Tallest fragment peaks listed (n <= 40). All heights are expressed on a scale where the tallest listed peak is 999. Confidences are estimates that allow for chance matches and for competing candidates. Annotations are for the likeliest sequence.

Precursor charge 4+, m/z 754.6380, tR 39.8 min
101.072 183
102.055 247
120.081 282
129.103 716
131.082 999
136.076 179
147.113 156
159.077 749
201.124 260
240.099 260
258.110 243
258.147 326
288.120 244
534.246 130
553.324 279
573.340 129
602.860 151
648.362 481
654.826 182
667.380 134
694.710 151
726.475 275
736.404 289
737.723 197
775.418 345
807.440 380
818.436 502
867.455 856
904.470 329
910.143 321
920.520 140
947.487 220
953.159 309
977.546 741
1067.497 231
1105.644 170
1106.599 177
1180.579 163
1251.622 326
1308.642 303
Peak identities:
  147.113 y1+
  573.340 y5+
  736.404 y6+
  807.440 y7+
  920.520 y8+
  977.546 y9+
  1105.644 y10+
  553.324 y10++
  602.860 y11++
  667.380 y12++
  694.710 y18+++
  737.723 y19+++
  775.418 y20+++
  818.436 y21+++
  867.455 y22+++
  910.143 y23+++
  953.159 y24+++
  159.077 b2+
  288.120 b3+
  129.103 y1-H2O+
  131.082 a2+
  240.099 int(EQ-H2O)
  258.110 int(EQ)
  101.072 imm(Q)
  102.055 imm(E)
  120.081 imm(F)
  136.076 imm(Y)
Candidates, best first:
- SAEQFELESNRLYDEVKGLAYAQQVK: 99%
Calculated mass: 3014.4985 Da; Error: +8.1 ppm; Intensity explained: 73%; Bonds covered: 16 of 25; From protein: Glu/Leu/Phe/Val dehydrogenase family protein (DVU_0964, Q72DG5); Organism: Nitratidesulfovibrio vulgaris

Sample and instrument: Species listed for the study: Nitratidesulfovibrio vulgaris str. Hildenborough and Methanococcus maripaludis S2. The sample: material: whole cells; medium: CCMA medium, anaerobic, 37 °C; time: stationary phase. Proteins were digested with trypsin. The spectra come from Orbitrap Exploris 480, and fragmentation was by HCD.